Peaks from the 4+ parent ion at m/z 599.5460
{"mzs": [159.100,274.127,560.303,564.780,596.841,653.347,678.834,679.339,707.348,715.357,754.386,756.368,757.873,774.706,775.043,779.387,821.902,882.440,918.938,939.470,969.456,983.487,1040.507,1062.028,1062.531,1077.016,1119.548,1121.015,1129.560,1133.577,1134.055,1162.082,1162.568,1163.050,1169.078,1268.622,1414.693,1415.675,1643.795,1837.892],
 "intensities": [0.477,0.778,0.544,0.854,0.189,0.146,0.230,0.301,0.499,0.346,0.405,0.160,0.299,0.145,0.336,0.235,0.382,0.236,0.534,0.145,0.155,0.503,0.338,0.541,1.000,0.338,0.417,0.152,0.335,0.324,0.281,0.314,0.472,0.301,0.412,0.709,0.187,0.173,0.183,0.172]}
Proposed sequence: GGLDVTHGQTGVESVYTTFRDR, probability 0.99
PTMs: none
Chemical formula: C102H159N31O36
Monoisotopic mass: 2394.1564 Da
Mass error: -0.6 ppm
Share of listed intensity explained: 74%
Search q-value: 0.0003
Measured neutral mass: 2394.155 Da
Order not shown by the fragments: G2-V5, H7-G8, V12-E13, S14-Y16, T17-R20
What each peak is:
z1 159.100
z2 274.127
z6 779.387
z9++ 564.780
z11++ 678.834
z12++ 707.348
z13++ 757.873
z14++ 821.902
z16++ 918.938
z17++ 969.456
z21+++ 774.706
c6 560.303
c8 754.386
c9 882.440
c10 983.487
c11 1040.507
c13 1268.622
c20++ 1062.028
c21++ 1119.548
z9+H 1129.560
z12+H 1414.693
z14+H 1643.795
z16+H 1837.892
z11++ M+1 679.339
z21+++ M+1 775.043
c20++ M+1 1062.531

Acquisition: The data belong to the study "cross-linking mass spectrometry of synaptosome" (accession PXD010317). The sample material stems from Mus musculus. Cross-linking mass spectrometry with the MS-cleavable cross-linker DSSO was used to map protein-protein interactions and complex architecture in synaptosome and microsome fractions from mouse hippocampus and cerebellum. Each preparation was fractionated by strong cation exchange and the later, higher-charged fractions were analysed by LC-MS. Sample details: run type: fraction series; strain: C57BL/6; material: hippocampus; extract: synaptosome fraction; treatment: DSSO cross-linking; fraction: SCX fraction 17. The protease used was trypsin. Spectra were acquired by ETD fragmentation; the instrument was LTQ Orbitrap Elite.